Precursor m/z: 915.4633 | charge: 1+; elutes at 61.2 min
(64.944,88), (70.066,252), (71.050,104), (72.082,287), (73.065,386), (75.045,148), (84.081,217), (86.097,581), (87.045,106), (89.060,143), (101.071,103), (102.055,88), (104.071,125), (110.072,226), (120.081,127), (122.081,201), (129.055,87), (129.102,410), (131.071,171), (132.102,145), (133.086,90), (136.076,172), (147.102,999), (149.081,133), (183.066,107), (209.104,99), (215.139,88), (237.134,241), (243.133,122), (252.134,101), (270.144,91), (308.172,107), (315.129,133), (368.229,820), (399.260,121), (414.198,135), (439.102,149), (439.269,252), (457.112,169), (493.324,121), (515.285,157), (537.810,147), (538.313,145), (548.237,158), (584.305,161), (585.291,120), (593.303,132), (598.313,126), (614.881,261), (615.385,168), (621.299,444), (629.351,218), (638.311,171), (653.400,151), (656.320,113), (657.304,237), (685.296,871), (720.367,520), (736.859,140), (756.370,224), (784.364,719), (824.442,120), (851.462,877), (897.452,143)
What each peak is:
132.102: y1
368.229: y3
439.269: y4
653.400: y6
548.237: b5
685.296: b6
784.364: b7
621.299: b6-CH4SO
720.367: b7-CH4SO
657.304: a6
756.370: a7
851.462: p-CH4SO
897.452: p-H2O
308.172: int AHV
72.082: V immonium
86.097: L/I immonium
110.072: H immonium
Hits:
- M[Oxidation]DTLAHVL, 99%
Explained intensity: 46%; Cleavages seen: 5 of 7; Source protein: DNA-directed RNA polymerase II subunit RPB2 (POLR2B, P30876); Taxon: Homo sapiens

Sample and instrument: The sample under study is from Homo sapiens. The sample: strain: HMy2.C1R transfected with HLA-B*40:02; material: B lymphoblastoid cells; extract: HLA class I-bound peptides (W6/32 immunoaffinity, acid elution). Peptides analyzed as is, no protease digest. Peptides were fragmented with HCD and the spectra were recorded on Q Exactive.